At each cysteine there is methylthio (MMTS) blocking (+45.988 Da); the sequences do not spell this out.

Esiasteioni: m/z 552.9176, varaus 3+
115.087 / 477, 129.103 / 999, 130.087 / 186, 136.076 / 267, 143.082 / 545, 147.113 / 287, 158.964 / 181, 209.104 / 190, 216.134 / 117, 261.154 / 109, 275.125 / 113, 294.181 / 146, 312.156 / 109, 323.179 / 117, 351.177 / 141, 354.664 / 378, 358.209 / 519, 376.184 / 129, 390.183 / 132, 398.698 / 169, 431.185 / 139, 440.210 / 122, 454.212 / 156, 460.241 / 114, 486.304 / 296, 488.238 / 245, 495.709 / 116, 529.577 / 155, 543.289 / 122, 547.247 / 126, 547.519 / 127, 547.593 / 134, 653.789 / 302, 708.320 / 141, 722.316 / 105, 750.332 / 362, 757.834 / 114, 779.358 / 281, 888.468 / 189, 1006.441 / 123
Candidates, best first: {"AAAHHYGAQCDKPNK": "secure"}
Theoretical neutral mass: 1655.7297 Da
Error: +0.8 ppm
Explained intensity: 78%
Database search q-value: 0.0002
Organism: Homo sapiens
Precursor neutral mass: 1655.731 Da
Explained peaks:
ion	m/z
a2	115.087
y1-H2O	129.103
y1-NH3	130.087
Imm-Y	136.076
b2	143.082
y1	147.113
internal AH	209.104
y2	261.154
internal HH	275.125
b4	351.177
b7++	354.664
y3	358.209
b8++	390.183
y7-NH3++	431.185
b9++	454.212
a5	460.241
y4	486.304
b5	488.238
parent-NH3+++	547.247
y11++	653.789
b7	708.320
y12++	722.316
y6	750.332
y13++	757.834
b8	779.358
y9	1006.441

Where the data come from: Sample species: Homo sapiens. The study identifies PHF3 as a reader of the phosphorylated RNA polymerase II C-terminal domain and a regulator of transcription and mRNA stability. This dataset maps the PHF3 interactome: FLAG-tagged PHF3 was transiently expressed in HEK293T cells and immunoprecipitated with anti-FLAG beads, with empty-vector immunoprecipitations as controls, across several independent experiments. The enzyme used for digestion was trypsin. Instrument: Q Exactive; fragmentation: HCD.